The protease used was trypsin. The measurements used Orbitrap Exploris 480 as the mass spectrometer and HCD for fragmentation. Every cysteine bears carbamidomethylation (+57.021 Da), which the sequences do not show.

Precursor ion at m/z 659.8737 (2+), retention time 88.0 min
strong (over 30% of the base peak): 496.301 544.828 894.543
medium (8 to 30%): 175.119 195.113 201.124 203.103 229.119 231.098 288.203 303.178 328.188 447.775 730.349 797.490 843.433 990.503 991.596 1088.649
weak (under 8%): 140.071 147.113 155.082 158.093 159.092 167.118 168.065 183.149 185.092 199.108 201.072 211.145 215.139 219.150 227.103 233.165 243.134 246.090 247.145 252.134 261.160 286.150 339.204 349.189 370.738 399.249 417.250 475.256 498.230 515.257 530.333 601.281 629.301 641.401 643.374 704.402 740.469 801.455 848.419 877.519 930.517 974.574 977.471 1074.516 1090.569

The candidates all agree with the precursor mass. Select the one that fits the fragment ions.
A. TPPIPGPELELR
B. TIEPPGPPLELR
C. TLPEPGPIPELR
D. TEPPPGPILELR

D, that is, TEPPPGPILELR.

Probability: 0.99
Fragment matches: 155.082 -> internal-PG, 158.093 -> y_1-NH3, 167.118 -> internal-PP-CO, 175.119 -> y_1, 183.149 -> internal-PI-CO, 195.113 -> internal-PP, 199.108 -> internal-EP-CO, 203.103 -> a_2, 211.145 -> internal-PI, 215.139 -> internal-LE-CO, 227.103 -> internal-EP, 231.098 -> b_2, 243.134 -> internal-LE, 252.134 -> internal-PPG, 288.203 -> y_2, 349.189 -> internal-PPPG, 370.738 -> y_6^2, 399.249 -> y_7^2, 417.250 -> y_3, 447.775 -> y_8^2, 496.301 -> y_9^2, 530.333 -> y_4, 544.828 -> y_10^2, 740.469 -> y_6, 797.490 -> y_7, 877.519 -> y_8-NH3, 894.543 -> y_8, 974.574 -> y_9-NH3, 991.596 -> y_9, 1088.649 -> y_10
Probable co-eluting peptide: DLVFITNPDQR [z=2] - 229.119 -> b_2, 303.178 -> y_2, 328.188 -> b_3, 475.256 -> b_4, 515.257 -> y_4, 629.301 -> y_5, 730.349 -> y_6, 843.433 -> y_7, 990.503 -> y_8